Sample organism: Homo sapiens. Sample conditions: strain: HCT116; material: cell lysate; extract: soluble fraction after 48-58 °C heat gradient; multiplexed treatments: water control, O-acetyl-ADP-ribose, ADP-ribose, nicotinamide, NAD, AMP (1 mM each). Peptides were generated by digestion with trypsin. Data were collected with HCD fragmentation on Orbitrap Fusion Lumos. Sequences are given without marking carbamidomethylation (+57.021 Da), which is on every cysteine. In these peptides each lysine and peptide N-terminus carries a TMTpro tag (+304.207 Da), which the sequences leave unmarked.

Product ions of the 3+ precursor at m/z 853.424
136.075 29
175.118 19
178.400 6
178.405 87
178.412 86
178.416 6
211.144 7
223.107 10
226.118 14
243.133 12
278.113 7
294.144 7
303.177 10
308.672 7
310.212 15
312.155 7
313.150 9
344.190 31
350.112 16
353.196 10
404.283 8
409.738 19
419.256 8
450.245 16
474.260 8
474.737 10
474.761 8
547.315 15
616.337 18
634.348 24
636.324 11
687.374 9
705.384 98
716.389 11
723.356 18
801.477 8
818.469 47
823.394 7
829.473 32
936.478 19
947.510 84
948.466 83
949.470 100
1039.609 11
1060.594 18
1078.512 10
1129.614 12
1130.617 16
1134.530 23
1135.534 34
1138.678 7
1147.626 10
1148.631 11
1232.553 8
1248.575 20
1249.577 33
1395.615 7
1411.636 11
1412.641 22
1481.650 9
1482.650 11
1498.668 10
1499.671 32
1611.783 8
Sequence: NGASALEISYNGEPQSWFQR
Match probability: 0.99
Mods: only the fixed ones | Calculated monoisotopic mass: 2557.2522 Da | Explained intensity: 57% | Cleavages seen: 16 of 19 | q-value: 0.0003 | Protein's organism: Homo sapiens
Fragment annotation: 175.118 y1, 303.177 y2, 450.245 y3, 636.324 y4, 723.356 y5, 948.466 y7, 474.737 y7++, 1134.530 y9, 1248.575 y10, 1411.636 y11, 1498.668 y12, 419.256 b1, 547.315 b3, 634.348 b4, 705.384 b5, 818.469 b6, 947.510 b7, 1060.594 b8, 1147.626 b9, 1481.650 y12-NH3, 616.337 b4-H2O, 687.374 b5-H2O, 1129.614 b9-H2O, 226.118 int(PQ), 243.133 int(LE), 278.113 int(YN), 313.150 int(PQS), 136.075 Y immonium, 949.470 y7 isotope, 1130.617 b9-H2O isotope, 1148.631 b9 isotope, 1482.650 y12-NH3 isotope